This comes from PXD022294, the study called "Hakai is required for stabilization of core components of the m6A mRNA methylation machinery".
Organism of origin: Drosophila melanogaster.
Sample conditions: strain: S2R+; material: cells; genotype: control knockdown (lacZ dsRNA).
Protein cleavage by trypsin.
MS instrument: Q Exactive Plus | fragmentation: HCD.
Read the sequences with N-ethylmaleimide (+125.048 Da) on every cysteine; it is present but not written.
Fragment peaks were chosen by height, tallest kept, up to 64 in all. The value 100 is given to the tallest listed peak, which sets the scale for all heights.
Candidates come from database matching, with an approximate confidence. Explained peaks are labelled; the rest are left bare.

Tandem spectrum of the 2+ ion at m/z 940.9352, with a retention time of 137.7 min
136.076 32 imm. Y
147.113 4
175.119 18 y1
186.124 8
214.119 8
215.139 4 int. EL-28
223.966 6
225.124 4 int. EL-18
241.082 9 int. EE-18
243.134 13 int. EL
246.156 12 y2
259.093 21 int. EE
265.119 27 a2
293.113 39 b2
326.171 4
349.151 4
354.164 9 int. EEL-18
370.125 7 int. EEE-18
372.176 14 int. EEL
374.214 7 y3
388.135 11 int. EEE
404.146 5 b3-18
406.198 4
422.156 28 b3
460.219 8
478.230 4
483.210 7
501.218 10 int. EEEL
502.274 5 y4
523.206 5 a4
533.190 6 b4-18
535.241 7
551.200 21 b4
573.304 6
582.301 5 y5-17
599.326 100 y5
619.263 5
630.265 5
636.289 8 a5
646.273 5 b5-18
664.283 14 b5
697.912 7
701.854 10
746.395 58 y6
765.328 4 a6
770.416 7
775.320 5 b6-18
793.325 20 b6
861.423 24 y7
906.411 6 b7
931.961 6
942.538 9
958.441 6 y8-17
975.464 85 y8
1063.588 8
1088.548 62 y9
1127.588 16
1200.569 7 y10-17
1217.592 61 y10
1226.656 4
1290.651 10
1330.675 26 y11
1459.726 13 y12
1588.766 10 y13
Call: YEEELEINDFPQQAR
Estimated confidence: 99%
Modifications: none
Theoretical neutral mass: 1879.8588 Da
Mass error: -1.6 ppm
Intensity explained: 84%